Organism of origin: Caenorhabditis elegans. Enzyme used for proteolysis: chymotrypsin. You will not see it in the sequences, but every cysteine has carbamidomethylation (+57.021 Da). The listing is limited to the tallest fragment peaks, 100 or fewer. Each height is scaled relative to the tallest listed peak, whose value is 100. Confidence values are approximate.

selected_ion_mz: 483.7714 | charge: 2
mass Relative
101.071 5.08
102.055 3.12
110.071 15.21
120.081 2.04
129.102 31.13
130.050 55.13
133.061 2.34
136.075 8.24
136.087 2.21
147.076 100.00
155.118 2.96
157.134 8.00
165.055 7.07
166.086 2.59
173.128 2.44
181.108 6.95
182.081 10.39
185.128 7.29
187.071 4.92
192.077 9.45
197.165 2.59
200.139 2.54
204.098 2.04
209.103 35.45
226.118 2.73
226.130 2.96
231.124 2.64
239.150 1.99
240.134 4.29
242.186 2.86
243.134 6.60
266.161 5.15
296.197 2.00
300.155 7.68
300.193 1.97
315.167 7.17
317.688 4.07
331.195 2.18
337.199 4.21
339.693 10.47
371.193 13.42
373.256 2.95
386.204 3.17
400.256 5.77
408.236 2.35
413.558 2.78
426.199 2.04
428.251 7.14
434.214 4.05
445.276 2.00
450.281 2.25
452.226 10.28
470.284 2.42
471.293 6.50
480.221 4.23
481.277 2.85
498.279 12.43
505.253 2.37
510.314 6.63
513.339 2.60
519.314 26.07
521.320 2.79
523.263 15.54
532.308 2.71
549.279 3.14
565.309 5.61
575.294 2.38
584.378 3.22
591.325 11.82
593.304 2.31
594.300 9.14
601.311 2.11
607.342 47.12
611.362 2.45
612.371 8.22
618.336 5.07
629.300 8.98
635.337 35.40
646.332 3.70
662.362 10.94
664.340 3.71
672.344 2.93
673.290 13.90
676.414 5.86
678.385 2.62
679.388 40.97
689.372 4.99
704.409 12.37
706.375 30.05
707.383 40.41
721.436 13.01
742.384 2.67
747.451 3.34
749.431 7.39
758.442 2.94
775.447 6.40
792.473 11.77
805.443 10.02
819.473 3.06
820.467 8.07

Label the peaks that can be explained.
147.076 y1, 331.195 y3, 758.442 y7, 209.103 b2, 337.199 b3, 452.226 b4, 523.263 b5, 707.383 b7, 820.467 b8, 130.050 y1-NH3, 243.134 y2-NH3, 434.214 b4-H2O, 505.253 b5-H2O, 618.336 b6-H2O, 689.372 b7-H2O, 181.108 a2, 679.388 a7, 792.473 a8, 300.155 int(DAL), 315.167 int(KDA), 371.193 int(DALA), 428.251 int(KDAL), 101.071 Q immonium, 110.071 H immonium

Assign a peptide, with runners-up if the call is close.
AHKDALALQ, 0.99

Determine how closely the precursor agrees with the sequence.
Theory gives m/z 483.7720; the error is then -1.2 ppm.